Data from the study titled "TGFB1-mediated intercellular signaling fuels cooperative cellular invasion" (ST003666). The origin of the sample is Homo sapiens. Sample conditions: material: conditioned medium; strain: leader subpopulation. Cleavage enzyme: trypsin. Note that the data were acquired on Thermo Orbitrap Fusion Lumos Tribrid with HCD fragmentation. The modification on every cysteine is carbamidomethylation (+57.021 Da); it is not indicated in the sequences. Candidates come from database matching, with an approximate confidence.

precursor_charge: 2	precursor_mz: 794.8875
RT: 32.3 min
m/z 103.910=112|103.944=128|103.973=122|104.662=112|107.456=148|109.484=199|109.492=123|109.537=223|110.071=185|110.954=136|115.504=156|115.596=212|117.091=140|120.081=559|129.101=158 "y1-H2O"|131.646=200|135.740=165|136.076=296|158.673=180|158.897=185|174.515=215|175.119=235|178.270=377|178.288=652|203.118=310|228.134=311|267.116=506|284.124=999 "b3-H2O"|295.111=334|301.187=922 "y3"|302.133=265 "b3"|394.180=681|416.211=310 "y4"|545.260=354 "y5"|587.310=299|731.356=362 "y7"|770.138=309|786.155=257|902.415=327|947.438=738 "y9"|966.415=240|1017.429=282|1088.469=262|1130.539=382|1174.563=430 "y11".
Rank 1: DSVINLSESVEDGPK
ID confidence: 0.99
Lower-ranked matches: none in contention
Elemental formula: C66H109N17O28; Monoisotopic mass: 1587.7628 Da; Matched intensity: 32%; Bonds covered: 7 of 14; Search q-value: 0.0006; Protein: Alpha-mannosidase 2 (MAN2A1, Q16706); Residues whose order the peaks leave open: D1-V3, N5-L6, S7-E8, S9-V10, G13-K15